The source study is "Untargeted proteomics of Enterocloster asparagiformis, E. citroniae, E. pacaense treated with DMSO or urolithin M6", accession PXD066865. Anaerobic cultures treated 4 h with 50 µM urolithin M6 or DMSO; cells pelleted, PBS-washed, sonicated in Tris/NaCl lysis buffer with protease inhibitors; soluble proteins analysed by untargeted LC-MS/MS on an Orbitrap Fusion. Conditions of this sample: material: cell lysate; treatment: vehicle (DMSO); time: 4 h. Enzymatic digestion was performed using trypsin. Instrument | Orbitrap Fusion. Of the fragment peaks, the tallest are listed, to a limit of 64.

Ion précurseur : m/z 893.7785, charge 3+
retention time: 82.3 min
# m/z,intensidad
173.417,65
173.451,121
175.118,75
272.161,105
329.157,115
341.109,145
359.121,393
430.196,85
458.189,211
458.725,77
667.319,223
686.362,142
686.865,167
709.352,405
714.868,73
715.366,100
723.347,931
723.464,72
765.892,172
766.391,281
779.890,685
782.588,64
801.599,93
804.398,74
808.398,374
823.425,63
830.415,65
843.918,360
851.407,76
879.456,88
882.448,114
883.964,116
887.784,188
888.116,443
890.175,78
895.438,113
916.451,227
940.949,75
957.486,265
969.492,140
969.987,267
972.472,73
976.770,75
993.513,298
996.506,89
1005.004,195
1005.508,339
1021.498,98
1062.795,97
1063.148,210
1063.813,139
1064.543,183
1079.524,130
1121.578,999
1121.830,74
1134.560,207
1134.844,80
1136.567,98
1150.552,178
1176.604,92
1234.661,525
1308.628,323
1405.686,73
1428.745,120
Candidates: {"RGDIGSTSAAYATGHLGAVQVGSNAYR": 0.99}
Modified residues: none; Calculated mass: 2678.3161 Da; Error: -0.9 ppm; Matched intensity: 60%; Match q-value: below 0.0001; Protein match: Orotidine 5'-phosphate decarboxylase (pyrF, A0AA41FBL7); Position in protein: 106-132; Species: Enterocloster citroniae; Measured neutral mass: 2678.314 Da
Annotation:
y(1)	175.118
b(3)	329.157
b(10)++	458.725
y(6)	667.319
y(13)++	686.362
y(13)++ iso1	686.865
y(14)++	714.868
y(14)++ iso1	715.366
b(15)++	723.347
y(7)	766.391
b(16)++	779.890
b(17)++	808.398
b(18)++	843.918
y(17)++	882.448
prec-H2O+++	887.784
prec-NH3+++	888.116
b(10)	916.451
b(20)++	957.486
y(9)	993.513
y(10)	1064.543
b(11)	1079.524
y(11)	1121.578
b(12)	1150.552
y(12)	1234.661
b(14)	1308.628
y(14)	1428.745